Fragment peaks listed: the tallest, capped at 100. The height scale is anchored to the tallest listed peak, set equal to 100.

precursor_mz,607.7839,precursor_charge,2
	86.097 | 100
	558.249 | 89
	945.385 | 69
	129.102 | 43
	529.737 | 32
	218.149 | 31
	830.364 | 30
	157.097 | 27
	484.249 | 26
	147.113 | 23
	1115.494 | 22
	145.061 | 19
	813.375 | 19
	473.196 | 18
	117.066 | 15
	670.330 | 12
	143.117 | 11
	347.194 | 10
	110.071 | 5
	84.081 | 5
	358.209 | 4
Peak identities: [(147.11, "y1"), (218.15, "y2"), (347.19, "y3"), (484.25, "y4"), (670.33, "y5"), (830.36, "y6"), (945.39, "y7"), (473.20, "y7++"), (529.74, "y8++"), (1115.49, "y9"), (558.25, "y9++"), (157.10, "b2"), (129.10, "a2"), (84.08, "Imm-K-NH3"), (86.10, "Imm-L/I"), (110.07, "Imm-H")]
Assignment: VGLDC[+57.0215]WHEAK
Posterior probability: 0.99
Modifications: carbamidomethylation on C5
Molecular formula: C53H79N15O16S
Precursor mass error: -1.4 ppm
Backbone bonds with an ion: 9 of 9
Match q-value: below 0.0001
Source protein: Cytochrome bo(3) ubiquinol oxidase subunit 1 (cyoB, Q88PN6)
Location: 559-568
Protein's organism: Pseudomonas putida

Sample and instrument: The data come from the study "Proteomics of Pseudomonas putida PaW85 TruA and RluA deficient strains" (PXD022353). Sampled organism(s): Pseudomonas putida KT2440. Recorded for this sample: strain: PaW85 (KT2440 isogenic); material: whole cells; genotype: truA deletion; medium: M9 glucose + casamino acids; time: mid-log phase. Peptides were generated by digestion with trypsin. Acquisition instrument: LTQ Orbitrap XL.